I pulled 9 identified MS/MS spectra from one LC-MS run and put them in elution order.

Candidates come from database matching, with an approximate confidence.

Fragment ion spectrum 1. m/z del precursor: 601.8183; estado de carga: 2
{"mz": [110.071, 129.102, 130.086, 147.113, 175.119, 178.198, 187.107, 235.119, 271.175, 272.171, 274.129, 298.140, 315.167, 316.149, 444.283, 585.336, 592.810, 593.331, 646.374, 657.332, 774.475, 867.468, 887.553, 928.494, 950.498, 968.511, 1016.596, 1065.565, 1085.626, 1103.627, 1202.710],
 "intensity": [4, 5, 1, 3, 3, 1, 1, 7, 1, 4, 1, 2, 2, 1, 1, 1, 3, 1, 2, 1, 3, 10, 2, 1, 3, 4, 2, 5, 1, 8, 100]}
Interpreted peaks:
* 175.12 = y1
* 272.17 = y2
* 657.33 = y5
* 867.47 = y7
* 968.51 = y8
* 1065.57 = y9
* 235.12 = b2
* 950.50 = y8-H2O
* 592.81 = precursor-H2O++
* 110.07 = imm(H)
Putative peptide: HPTPLQQEPR
Probability correct: 99%
Chemical formula: C52H83N17O16; Calculated monoisotopic mass: 1201.6204 Da; Mass error: +1.4 ppm

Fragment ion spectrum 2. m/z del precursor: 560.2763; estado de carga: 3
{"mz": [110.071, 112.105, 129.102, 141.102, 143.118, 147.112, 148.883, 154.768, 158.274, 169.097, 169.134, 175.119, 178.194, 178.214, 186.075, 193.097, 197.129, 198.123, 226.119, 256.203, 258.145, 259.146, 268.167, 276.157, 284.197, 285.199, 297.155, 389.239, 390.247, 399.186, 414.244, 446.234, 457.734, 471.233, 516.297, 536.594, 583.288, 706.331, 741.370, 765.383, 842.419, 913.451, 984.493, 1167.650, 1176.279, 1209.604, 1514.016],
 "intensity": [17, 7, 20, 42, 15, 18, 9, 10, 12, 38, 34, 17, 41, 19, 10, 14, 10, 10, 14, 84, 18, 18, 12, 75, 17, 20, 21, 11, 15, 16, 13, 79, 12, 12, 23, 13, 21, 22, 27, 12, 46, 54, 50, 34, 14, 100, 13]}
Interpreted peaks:
* 175.12 = y1
* 446.23 = y4
* 583.29 = y5
* 741.37 = y7
* 842.42 = y8
* 913.45 = y9
* 984.49 = y10
* 1209.60 = y12
* 706.33 = y14++
* 169.10 = b2
* 268.17 = b3
* 141.10 = a2
* 169.13 = internal PV-CO
* 197.13 = internal PV
* 198.12 = internal PQ-CO
* 226.12 = internal PQ
* 297.16 = internal PQA
* 399.19 = internal PVSD
* 110.07 = imm(H)
Putative peptide: APVSDPQAATSAHPSSR
Probability correct: 99%
Chemical formula: C69H111N23O26; Calculated monoisotopic mass: 1677.8071 Da; Mass error: +0.0 ppm

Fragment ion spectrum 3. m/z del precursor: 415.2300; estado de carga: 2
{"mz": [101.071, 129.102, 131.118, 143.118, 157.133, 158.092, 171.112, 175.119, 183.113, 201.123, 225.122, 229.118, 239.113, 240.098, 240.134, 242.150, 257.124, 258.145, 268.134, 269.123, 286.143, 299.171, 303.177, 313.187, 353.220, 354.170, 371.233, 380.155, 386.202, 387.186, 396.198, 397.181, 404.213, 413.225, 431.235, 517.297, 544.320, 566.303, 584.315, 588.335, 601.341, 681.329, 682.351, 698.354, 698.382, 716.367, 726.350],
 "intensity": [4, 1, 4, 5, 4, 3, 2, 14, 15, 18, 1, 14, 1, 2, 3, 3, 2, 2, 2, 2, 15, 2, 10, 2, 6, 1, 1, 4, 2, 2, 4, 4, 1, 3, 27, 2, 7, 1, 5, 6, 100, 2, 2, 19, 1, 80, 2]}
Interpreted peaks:
* 175.12 = y1
* 303.18 = y2
* 431.24 = y3
* 544.32 = y4
* 601.34 = y5
* 716.37 = y6
* 229.12 = b2
* 286.14 = b3
* 158.09 = y1-NH3
* 413.23 = y3-H2O
* 584.32 = y5-NH3
* 698.35 = y6-H2O
* 201.12 = a2
* 258.15 = a3
* 143.12 = internal GL-CO
* 171.11 = internal GL
* 242.15 = internal LQ
* 257.12 = internal QQ
* 299.17 = internal GLQ
* 101.07 = imm(Q)
Putative peptide: LDGLQQR
Probability correct: 99%
Chemical formula: C34H60N12O12; Calculated monoisotopic mass: 828.4454 Da; Mass error: +0.1 ppm

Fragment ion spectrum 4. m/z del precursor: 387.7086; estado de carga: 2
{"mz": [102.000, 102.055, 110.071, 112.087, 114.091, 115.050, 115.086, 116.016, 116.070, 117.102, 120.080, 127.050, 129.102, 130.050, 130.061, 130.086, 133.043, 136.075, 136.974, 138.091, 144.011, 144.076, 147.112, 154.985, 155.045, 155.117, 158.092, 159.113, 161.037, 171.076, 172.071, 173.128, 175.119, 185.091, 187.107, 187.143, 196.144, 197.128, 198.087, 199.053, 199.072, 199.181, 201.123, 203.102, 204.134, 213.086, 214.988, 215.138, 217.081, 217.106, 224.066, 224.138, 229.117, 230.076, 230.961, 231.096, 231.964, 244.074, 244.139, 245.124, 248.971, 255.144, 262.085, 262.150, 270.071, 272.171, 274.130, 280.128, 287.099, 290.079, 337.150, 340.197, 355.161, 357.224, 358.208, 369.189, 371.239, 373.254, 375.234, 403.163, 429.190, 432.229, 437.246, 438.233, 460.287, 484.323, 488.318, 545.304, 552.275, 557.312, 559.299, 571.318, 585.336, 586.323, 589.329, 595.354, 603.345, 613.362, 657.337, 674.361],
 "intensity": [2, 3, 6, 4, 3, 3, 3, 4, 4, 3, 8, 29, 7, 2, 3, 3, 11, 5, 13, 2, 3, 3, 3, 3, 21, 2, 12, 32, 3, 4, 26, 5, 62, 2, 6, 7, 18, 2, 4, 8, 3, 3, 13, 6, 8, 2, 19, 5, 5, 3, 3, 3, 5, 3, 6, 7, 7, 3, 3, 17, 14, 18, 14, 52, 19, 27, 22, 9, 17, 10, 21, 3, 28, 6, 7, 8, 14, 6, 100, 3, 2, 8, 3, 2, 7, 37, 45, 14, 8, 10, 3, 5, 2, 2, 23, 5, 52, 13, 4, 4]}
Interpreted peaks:
* 175.12 = y1
* 262.15 = y2
* 375.23 = y3
* 488.32 = y4
* 603.35 = y5
* 172.07 = b2
* 287.10 = b3
* 158.09 = y1-NH3
* 244.14 = y2-H2O
* 245.12 = y2-NH3
* 357.22 = y3-H2O
* 358.21 = y3-NH3
* 585.34 = y5-H2O
* 586.32 = y5-NH3
* 155.05 = b2-NH3
* 270.07 = b3-NH3
* 144.08 = a2
* 173.13 = internal LS-CO
* 201.12 = internal LS
* 229.12 = internal DL
* 230.08 = internal ND
* 112.09 = imm(R-NH3)
Putative peptide: GNDLLSR
Probability correct: 98%
Chemical formula: C31H55N11O12; Calculated monoisotopic mass: 773.4032 Da; Mass error: -0.7 ppm

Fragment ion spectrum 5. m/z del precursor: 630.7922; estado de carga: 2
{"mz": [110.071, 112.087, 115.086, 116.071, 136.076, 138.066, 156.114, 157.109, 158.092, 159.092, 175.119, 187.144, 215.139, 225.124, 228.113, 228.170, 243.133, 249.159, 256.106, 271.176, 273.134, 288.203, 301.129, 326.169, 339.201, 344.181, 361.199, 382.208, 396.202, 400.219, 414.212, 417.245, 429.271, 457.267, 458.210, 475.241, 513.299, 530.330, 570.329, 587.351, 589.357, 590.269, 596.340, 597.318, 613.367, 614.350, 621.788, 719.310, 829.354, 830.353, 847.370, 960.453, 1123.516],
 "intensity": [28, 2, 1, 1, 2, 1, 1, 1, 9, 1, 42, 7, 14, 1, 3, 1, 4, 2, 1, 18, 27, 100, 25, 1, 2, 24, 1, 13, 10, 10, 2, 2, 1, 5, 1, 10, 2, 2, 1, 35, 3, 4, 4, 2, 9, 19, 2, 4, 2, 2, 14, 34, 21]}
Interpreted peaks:
* 175.12 = y1
* 361.20 = y2
* 475.24 = y3
* 590.27 = y4
* 719.31 = y5
* 847.37 = y6
* 960.45 = y7
* 1123.52 = y8
* 301.13 = b2
* 414.21 = b3
* 157.11 = y1-H2O
* 158.09 = y1-NH3
* 458.21 = y3-NH3
* 829.35 = y6-H2O
* 396.20 = b3-H2O
* 273.13 = a2
* 621.79 = precursor-H2O++
* 110.07 = imm(H)
* 112.09 = imm(R-NH3)
* 136.08 = imm(Y)
* 159.09 = imm(W)
Putative peptide: HYIQEDNWR
Probability correct: 99%
Chemical formula: C56H77N17O17; Calculated monoisotopic mass: 1259.5683 Da; Mass error: +1.2 ppm

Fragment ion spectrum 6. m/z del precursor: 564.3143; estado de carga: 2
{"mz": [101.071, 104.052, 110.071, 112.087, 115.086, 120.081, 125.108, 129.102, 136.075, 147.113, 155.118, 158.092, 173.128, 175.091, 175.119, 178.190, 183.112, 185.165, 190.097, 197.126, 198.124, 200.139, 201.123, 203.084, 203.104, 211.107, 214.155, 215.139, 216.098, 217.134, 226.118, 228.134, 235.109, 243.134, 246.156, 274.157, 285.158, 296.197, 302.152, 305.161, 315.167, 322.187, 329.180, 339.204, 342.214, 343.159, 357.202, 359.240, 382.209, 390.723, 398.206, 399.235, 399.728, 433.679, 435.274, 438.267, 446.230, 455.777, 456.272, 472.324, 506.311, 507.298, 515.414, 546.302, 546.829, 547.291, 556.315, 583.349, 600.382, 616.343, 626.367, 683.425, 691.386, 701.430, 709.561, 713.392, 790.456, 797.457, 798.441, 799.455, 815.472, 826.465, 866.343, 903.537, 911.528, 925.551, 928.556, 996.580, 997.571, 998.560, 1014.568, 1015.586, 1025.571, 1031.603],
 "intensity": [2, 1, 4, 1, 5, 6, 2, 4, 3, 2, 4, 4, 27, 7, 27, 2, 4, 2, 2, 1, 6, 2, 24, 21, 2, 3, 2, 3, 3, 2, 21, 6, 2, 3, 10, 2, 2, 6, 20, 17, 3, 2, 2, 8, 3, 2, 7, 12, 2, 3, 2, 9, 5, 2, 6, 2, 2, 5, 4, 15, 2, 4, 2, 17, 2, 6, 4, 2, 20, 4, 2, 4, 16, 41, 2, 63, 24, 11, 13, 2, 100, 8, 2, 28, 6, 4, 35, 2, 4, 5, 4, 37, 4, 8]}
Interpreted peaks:
* 175.12 = y1
* 446.23 = y4
* 616.34 = y6
* 713.39 = y7
* 357.20 = y7++
* 826.47 = y8
* 925.55 = y9
* 996.58 = y10
* 203.08 = b2
* 302.15 = b3
* 158.09 = y1-NH3
* 175.09 = a2
* 274.16 = a3
* 104.05 = imm(M)
* 112.09 = imm(R-NH3)
Putative peptide: MAVLPGLSSPR
Probability correct: 99%
Chemical formula: C49H86N14O14S; Calculated monoisotopic mass: 1126.6169 Da; Mass error: -2.5 ppm
Probable co-eluting peptide: LSINTQLLAR (2+), giving b2 201.12, y2 246.16, y3 359.24, y4 472.32, y5 600.38, y6 701.43, y7 815.47, y8 928.56, y9 1015.59

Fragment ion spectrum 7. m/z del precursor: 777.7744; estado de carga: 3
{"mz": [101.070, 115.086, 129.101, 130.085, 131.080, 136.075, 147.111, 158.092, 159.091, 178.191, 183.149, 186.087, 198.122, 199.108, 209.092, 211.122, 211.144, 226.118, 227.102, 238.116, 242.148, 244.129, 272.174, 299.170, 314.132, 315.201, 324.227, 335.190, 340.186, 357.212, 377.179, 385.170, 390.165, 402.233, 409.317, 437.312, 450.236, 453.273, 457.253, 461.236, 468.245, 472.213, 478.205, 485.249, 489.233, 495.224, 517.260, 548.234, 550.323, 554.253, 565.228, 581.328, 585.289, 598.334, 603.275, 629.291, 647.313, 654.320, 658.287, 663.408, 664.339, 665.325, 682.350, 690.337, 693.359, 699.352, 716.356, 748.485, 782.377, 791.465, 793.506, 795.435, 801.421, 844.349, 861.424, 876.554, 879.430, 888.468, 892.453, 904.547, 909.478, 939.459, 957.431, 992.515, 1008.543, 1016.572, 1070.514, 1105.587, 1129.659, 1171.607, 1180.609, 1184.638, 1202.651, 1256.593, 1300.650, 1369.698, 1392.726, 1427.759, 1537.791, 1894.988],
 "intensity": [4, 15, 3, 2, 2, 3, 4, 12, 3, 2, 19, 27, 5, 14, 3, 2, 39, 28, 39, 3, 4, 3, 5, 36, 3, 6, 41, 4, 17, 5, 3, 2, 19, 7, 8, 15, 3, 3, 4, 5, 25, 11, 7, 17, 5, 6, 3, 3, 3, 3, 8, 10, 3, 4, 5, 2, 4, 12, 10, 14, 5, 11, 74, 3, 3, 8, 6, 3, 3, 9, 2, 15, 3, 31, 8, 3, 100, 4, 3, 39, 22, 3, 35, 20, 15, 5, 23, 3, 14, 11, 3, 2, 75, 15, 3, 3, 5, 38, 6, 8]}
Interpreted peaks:
* 147.11 = y1
* 315.20 = y3
* 402.23 = y4
* 517.26 = y5
* 654.32 = y6
* 782.38 = y7
* 879.43 = y8
* 992.52 = y9
* 1105.59 = y10
* 1202.65 = y11
* 1427.76 = y13
* 1894.99 = y17
* 211.14 = b2
* 324.23 = b3
* 437.31 = b4
* 663.41 = b6
* 904.55 = b8
* 1129.66 = b10
* 129.10 = y1-H2O
* 130.09 = y1-NH3
* 861.42 = y8-H2O
* 1184.64 = y11-H2O
* 183.15 = a2
* 409.32 = a4
* 876.55 = a8
* 340.19 = internal LPE
* 453.27 = internal LLPE
* 468.25 = internal PELQ
* 478.21 = internal PQHD
* 550.32 = internal PLLPE
* 693.36 = internal PELQPQ
* 101.07 = imm(Q)
Putative peptide: LPLLPELQPQPLLPQHDSPAK
Probability correct: 99%
Chemical formula: C108H175N27O30; Calculated monoisotopic mass: 2330.2998 Da; Mass error: +0.7 ppm

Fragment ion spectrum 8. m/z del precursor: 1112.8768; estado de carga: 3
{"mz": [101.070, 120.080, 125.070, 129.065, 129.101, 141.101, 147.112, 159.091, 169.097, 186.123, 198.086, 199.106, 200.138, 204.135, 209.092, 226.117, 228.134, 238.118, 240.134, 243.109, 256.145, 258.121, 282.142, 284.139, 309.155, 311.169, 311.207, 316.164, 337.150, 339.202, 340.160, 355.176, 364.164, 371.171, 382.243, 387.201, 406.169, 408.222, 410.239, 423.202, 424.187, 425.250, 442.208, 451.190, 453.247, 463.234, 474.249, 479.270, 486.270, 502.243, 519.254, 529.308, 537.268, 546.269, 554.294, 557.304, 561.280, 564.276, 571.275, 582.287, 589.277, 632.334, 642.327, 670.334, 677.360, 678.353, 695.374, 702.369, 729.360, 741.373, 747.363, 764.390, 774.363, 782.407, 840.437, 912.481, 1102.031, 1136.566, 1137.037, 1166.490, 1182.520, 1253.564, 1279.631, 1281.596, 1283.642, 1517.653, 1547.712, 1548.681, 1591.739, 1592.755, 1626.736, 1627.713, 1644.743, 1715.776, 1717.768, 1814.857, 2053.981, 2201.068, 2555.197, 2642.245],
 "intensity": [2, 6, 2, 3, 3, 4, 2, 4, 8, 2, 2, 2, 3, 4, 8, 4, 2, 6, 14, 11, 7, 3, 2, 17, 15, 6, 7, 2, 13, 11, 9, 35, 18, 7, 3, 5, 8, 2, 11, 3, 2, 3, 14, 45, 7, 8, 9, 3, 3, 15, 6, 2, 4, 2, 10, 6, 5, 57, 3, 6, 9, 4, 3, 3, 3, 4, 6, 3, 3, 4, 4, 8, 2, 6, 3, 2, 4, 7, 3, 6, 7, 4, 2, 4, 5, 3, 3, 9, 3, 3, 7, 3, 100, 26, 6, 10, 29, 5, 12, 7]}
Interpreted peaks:
* 147.11 = y1
* 204.14 = y2
* 364.16 = y3
* 463.23 = y4
* 1166.49 = y10
* 1547.71 = y14
* 774.36 = y14++
* 1644.74 = y15
* 1715.78 = y16
* 1814.86 = y17
* 2053.98 = y20
* 2201.07 = y21
* 2555.20 = y24
* 2642.25 = y25
* 582.29 = b6
* 695.37 = b7
* 782.41 = b8
* 1136.57 = b11
* 1283.64 = b12
* 129.10 = y1-H2O
* 186.12 = y2-H2O
* 1626.74 = y15-H2O
* 1627.71 = y15-NH3
* 209.09 = b2-H2O
* 337.15 = b4-H2O
* 451.19 = b5-H2O
* 564.28 = b6-H2O
* 677.36 = b7-H2O
* 678.35 = b7-NH3
* 764.39 = b8-H2O
* 199.11 = a2
* 554.29 = a6
* 101.07 = internal GA-CO
* 129.07 = internal GA
* 141.10 = internal PA-CO
* 169.10 = internal PA
* 200.14 = internal NL-CO
* 226.12 = internal PGA
* 228.13 = internal NL
* 240.13 = internal PAA
* 243.11 = internal GAN
* 256.15 = internal PW-CO
* 284.14 = internal PW
* 316.16 = internal AFP
* 339.20 = internal PAAV
* 340.16 = internal PGAN
* 355.18 = internal PWA
* 371.17 = internal SPW
* 387.20 = internal AFPA
* 410.24 = internal PAAVA
* 442.21 = internal SPWA
* 453.25 = internal PGANL
* 479.27 = internal PPAGR
* 502.24 = internal PWAF
* 670.33 = internal PWAFPA
* 120.08 = imm(F)
* 159.09 = imm(W)
Putative peptide: EPGANLLSPWAFPAAVAPPAGRPETTC[Carbamidomethyl]DVC[Carbamidomethyl]GK
Probability correct: 90%
Chemical formula: C147H226N40O45S2; Calculated monoisotopic mass: 3335.6067 Da; Mass error: +0.6 ppm

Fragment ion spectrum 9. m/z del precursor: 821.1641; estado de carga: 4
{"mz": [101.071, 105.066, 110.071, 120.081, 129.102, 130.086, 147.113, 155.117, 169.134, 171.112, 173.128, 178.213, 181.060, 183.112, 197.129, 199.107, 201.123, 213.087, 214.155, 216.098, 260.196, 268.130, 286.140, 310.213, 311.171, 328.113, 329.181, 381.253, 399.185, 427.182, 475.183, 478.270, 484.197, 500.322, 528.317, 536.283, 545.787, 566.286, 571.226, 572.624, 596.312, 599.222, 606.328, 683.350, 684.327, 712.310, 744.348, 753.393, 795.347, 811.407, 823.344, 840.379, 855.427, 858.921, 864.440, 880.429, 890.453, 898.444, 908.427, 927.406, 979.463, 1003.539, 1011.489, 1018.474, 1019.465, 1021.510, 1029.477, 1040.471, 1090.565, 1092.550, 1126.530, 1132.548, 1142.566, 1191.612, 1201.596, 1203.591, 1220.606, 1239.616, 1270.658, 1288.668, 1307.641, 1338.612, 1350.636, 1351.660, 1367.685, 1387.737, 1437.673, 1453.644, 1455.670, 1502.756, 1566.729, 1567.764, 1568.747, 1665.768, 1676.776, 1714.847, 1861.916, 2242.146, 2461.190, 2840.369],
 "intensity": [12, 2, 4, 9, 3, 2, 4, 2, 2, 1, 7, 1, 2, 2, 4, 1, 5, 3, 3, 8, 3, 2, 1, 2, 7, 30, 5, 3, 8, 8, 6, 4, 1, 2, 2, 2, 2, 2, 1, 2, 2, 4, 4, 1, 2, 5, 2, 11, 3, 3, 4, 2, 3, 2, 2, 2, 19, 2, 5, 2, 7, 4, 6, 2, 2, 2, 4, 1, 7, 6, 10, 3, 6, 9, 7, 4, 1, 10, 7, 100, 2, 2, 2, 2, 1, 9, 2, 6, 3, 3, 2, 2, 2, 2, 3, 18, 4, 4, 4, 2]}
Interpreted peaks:
* 147.11 = y1
* 260.20 = y2
* 478.27 = y4
* 606.33 = y5
* 753.39 = y6
* 890.45 = y7
* 1003.54 = y8
* 1090.57 = y9
* 545.79 = y9++
* 1191.61 = y10
* 596.31 = y10++
* 1288.67 = y11
* 1387.74 = y12
* 1502.76 = y13
* 1714.85 = y15
* 1861.92 = y16
* 2242.15 = y20
* 2840.37 = y25
* 201.12 = b2
* 329.18 = b3
* 1040.47 = b9
* 129.10 = y1-H2O
* 130.09 = y1-NH3
* 1270.66 = y11-H2O
* 183.11 = b2-H2O
* 311.17 = b3-H2O
* 1437.67 = b26-NH3++
* 173.13 = a2
* 169.13 = internal PV-CO
* 171.11 = internal PT-CO
* 197.13 = internal PV
* 199.11 = internal PT
* 213.09 = internal PD
* 216.10 = internal SQ
* 268.13 = internal PTS-H2O
* 286.14 = internal PTS
* 310.21 = internal PVL
* 328.11 = internal PDD
* 427.18 = internal PDDV
* 475.18 = internal FPDD
* 484.20 = internal SC[Carbamidomethyl]VH
* 528.32 = internal PVLAF
* 536.28 = internal PTSLH
* 683.35 = internal PTSLHF
* 101.07 = imm(Q)
* 110.07 = imm(H)
* 120.08 = imm(F)
Putative peptide: LSQLDSC[Carbamidomethyl]VHPVLAFPDDVPTSLHFQSMLK
Probability correct: 99%
Chemical formula: C147H229N37O44S2; Calculated monoisotopic mass: 3280.6261 Da; Mass error: +0.4 ppm

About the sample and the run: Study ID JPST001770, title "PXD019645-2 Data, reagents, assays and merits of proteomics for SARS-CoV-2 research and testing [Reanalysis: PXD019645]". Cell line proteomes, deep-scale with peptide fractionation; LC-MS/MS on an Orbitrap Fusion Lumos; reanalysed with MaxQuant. The proteins had been digested by trypsin. The measurements were made on Orbitrap Fusion Lumos.